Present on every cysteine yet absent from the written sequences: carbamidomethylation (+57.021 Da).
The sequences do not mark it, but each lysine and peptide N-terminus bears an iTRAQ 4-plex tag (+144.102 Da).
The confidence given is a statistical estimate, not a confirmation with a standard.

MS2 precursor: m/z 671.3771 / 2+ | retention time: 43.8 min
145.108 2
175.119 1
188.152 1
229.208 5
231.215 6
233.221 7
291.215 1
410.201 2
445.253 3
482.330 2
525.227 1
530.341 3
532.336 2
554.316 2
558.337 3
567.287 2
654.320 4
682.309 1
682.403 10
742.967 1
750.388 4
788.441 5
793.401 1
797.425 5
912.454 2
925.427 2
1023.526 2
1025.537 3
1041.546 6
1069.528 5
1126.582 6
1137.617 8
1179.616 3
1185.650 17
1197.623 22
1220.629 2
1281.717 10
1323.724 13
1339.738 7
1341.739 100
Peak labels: none
ID: unknown

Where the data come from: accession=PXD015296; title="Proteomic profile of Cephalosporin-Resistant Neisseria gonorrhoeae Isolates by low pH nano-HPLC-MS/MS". The specimen is from Neisseria gonorrhoeae. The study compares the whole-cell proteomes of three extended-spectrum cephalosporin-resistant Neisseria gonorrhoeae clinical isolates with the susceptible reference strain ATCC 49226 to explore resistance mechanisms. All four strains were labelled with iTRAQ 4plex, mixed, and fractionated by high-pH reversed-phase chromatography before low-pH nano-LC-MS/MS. Conditions of this sample: material: cells; medium: GC agar; time: 20 h growth; extract: whole-cell lysate, tryptic peptides; itraq channels: reference strain ATCC 49226 (114) and three cephalosporin-resistant clinical isolates (115, 116, 117). Proteins were digested with trypsin. Spectra from Q Exactive.